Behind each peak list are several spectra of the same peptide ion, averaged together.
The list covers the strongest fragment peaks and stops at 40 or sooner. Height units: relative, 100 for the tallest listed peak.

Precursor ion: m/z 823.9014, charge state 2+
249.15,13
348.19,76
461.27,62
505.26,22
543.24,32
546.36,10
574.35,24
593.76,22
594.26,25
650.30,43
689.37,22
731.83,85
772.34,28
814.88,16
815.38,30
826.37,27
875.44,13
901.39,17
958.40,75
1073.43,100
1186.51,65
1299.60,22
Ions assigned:
mz,ion
1073.43,y9
731.83,y12 2+
348.19,b3
958.40,y8
1186.51,y10
461.27,b4
650.30,y11 2+
543.24,y4
815.38,precursor-NH3 2+
772.34,y6
594.26,y10 2+ M+1
574.35,b5
1299.60,y11
689.37,b6
593.76,y10 2+
505.26,internal YILD
901.39,y7
814.88,precursor-H2O 2+
875.44,b8
546.36,a5
ID: AIYILDGETQHAC[Carbamidomethyl]R - high, 99%
Modified residues: carbamidomethylation on C13
Formula: C70H111N21O23S
Calculated monoisotopic mass: 1645.7882 Da
Intensity explained: 95%
Cleavages seen: 8 of 13

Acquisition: Sample: Zea mays. Fragmentation = CID.